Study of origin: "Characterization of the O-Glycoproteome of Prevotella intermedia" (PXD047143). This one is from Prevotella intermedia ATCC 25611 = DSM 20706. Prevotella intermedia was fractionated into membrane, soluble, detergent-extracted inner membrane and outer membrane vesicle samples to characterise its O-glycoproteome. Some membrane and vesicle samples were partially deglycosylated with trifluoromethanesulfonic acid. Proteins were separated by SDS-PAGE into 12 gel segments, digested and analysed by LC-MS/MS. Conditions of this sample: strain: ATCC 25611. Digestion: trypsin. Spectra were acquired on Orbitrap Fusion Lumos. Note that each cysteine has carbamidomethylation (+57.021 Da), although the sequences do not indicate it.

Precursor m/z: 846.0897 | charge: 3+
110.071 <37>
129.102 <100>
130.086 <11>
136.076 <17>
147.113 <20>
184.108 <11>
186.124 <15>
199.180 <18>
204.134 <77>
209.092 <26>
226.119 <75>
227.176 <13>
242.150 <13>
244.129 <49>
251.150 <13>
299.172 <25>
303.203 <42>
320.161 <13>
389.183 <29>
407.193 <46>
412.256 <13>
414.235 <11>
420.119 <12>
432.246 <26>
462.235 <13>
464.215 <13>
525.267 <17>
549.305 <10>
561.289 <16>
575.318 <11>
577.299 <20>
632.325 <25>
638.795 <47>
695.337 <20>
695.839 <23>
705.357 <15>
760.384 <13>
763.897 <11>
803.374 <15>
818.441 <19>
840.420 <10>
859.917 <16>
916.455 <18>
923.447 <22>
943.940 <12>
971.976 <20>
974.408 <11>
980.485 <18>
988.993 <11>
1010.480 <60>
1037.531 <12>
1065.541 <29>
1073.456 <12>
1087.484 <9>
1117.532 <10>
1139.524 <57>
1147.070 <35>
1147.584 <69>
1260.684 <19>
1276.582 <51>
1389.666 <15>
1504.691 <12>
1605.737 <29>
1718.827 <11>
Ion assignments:
- 129.102: y1-H2O
- 204.134: y2
- 226.119: b2-H2O
- 1010.480: y9
- 1139.524: y10
- 1276.582: y11
- 244.129: b2
- 638.795: y11²⁺
- 407.193: b3
- 303.203: y3
- 110.071: imm. H
- 1147.070: y20²⁺
- 389.183: b3-H2O
- 1065.541: y19²⁺
- 1605.737: y14
- 432.246: y4
- 632.325: y6
- 299.172: internal-GLQ
- 695.839: y12²⁺ 13C
- 923.447: y8
- 695.337: y12²⁺
- 577.299: b5
- 971.976: y17-NH3²⁺
- 147.113: y1
- 818.441: b7
- 1260.684: b11
- 916.455: y16²⁺
- 980.485: y17²⁺
- 199.180: internal-LL-CO
- 136.076: imm. Y
- 561.289: y5
- 859.917: y15²⁺
- 803.374: y14²⁺
- 1389.666: y12
- 186.124: y2-H2O
- 705.357: b6
- 462.235: internal-YGLQ
- 242.150: internal-LQ
- 251.150: internal-IH
- 464.215: b4
- 227.176: internal-LL
- 760.384: y7
- 412.256: internal-GLQL
- 1504.691: y13
- 1718.827: y15
- 763.897: b13²⁺
- 414.235: y4-H2O
- 130.086: y1-NH3
- 1117.532: b19²⁺
- 840.420: parent-NH3³⁺
- 549.305: a5
Matches:
  DKYGLQLLTDIHESYQAEEVGK [99%]
Mods: none
Chemical formula: C112H174N28O39
Error: -0.8 ppm
Matched intensity: 86%
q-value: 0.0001
Measured neutral mass: 2535.247 Da
Order not shown by the fragments: D1-K2